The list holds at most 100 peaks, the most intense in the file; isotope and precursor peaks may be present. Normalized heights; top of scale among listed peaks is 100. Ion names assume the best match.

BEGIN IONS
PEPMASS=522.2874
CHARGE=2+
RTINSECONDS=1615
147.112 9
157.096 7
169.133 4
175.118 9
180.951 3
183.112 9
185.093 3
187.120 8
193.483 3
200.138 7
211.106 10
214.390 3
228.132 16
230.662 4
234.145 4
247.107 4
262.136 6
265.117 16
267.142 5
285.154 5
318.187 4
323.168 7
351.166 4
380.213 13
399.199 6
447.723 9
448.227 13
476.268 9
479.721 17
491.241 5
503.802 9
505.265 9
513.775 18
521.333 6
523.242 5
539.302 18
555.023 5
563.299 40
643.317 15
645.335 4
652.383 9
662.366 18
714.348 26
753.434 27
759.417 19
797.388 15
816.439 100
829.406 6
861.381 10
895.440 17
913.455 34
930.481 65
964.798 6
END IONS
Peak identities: 147.112 = y1 +K, 262.136 = y2 +D, 476.268 = y4 +TL, 563.299 = y5 +S, 662.366 = y6 +V, 759.417 = y7 +P, 380.213 = y7++, 816.439 = y8 +G, 930.481 = y9 +N, 228.132 = b2 +IN, 285.154 = b3 +G, 645.335 = y6-NH3, 913.455 = y9-NH3, 211.106 = b2-NH3, 267.142 = b3-H2O, 200.138 = a2, 513.775 = precursor-NH3++
Match: INGPVSTLDK
Certainty: firm, 99%
Also possible: n/a
PTMs: none; Formula: C45H78N12O16; Calculated mass: 1042.5659 Da; Intensity explained: 54%; Cleavages seen: 8 of 9; Measured neutral mass: 1042.560 Da; Peptide ends: one end was not made by the enzyme; Stretches of unproven order: T7-L8

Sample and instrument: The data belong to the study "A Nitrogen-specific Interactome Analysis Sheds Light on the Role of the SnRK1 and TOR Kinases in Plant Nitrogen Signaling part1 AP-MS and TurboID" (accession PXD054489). Source species: Arabidopsis thaliana. Conditions of this sample: strain: PSB-D cell culture; material: cell suspension culture cells. The proteins were cleaved with trypsin. MS/MS acquired on Q Exactive.